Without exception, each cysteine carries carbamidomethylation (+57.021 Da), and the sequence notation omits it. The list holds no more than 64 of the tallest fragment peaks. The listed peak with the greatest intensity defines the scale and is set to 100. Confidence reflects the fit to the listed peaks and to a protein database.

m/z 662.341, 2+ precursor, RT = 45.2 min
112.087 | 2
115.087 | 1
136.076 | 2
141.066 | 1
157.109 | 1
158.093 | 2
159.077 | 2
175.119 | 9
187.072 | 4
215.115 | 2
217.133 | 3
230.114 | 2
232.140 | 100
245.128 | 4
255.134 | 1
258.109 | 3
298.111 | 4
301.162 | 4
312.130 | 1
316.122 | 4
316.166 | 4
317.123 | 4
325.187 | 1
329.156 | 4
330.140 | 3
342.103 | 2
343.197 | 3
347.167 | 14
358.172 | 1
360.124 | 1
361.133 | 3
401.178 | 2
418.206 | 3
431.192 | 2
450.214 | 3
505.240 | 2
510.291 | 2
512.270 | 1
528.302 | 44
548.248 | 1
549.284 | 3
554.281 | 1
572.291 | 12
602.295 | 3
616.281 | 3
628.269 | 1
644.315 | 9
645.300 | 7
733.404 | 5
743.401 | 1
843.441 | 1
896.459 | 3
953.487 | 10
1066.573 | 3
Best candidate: AN[Deamidated]ALGYALVGSMR (98%)
Molecular formula: C57H94N16O18S | Calculated mass: 1322.6653 Da | Matched intensity: 17% | Organism: Myxococcus xanthus
Peak identities: 112.087 is Imm-R-NH3, 136.076 is Imm-Y, 157.109 is y1-H2O, 158.093 is y1-NH3, 159.077 is a2, 175.119 is y1, 187.072 is b2, 230.114 is a3, 258.109 is b3, 450.214 is y4, 549.284 is y5, 733.404 is y7, 896.459 is y8, 953.487 is y9, 1066.573 is y10

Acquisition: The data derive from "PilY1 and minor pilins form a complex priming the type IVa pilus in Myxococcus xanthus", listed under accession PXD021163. Sample from Myxococcus xanthus DK 1622. Recorded for this sample: strain: DK1622 derivative. Peptides were generated by digestion with trypsin. The spectra were recorded on Q Exactive.